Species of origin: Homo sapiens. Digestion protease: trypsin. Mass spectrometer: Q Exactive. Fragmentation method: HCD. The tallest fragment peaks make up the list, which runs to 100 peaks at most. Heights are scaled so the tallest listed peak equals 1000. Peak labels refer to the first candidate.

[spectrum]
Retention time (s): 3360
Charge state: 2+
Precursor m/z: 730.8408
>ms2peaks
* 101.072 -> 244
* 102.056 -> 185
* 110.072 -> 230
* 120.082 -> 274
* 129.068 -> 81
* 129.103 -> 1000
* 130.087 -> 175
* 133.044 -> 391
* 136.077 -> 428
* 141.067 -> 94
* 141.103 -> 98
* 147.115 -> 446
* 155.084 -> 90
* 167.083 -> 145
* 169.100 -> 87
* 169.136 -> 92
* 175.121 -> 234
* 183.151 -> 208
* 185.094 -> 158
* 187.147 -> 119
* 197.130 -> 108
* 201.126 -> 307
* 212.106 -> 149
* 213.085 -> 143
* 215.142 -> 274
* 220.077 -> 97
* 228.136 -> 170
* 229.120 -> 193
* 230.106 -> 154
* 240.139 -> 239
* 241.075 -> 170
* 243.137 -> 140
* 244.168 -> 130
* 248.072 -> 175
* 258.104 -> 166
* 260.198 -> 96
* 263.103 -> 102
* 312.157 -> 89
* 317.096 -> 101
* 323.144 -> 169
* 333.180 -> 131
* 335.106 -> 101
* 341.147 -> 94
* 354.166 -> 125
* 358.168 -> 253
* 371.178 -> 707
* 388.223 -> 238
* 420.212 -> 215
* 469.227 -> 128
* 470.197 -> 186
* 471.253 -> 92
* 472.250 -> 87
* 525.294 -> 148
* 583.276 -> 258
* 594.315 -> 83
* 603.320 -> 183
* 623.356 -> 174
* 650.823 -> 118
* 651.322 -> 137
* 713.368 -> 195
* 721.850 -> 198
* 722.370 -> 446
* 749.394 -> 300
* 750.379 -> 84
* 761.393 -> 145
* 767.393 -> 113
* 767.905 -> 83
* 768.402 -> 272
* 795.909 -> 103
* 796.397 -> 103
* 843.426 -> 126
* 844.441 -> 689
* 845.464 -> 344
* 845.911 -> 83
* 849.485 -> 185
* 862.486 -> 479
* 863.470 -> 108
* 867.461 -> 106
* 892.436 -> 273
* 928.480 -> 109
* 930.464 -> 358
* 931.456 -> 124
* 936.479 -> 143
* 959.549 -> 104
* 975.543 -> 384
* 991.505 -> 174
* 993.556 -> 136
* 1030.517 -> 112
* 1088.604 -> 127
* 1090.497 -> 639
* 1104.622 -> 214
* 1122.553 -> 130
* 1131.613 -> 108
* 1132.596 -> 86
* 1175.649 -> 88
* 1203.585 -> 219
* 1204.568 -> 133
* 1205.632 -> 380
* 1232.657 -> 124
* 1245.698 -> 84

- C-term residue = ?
  Lysine, K.

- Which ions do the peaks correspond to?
  y1 at 147.12 | y3 at 333.18 | y4 at 420.21 | y5 at 583.28 | y7 at 843.43 | y8 at 930.46 | y9 at 1090.50 | y10 at 1203.59 | y11(2+) at 650.82 | b3 at 371.18 | y1-H2O at 129.10 | y1-NH3 at 130.09 | a1 at 133.04 | Imm-E at 102.06 | Imm-F at 120.08 | Imm-Y at 136.08 | y11(2+) isotope at 651.32

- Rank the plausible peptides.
  C[+57.0215]PIC[+57.0215]SLFYSGEK [firm, 99%]

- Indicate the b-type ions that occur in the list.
  b3.

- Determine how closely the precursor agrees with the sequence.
  Using the theoretical m/z of 730.8311, one obtains an error of +13.3 ppm.

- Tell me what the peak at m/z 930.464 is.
  What appears at m/z 930.464 is y8, namely the last 8 residues (SLFYSGEK), charge 1+.

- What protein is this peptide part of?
  Zinc finger protein 638 (ZNF638, Q14966), residues 1930 to 1941.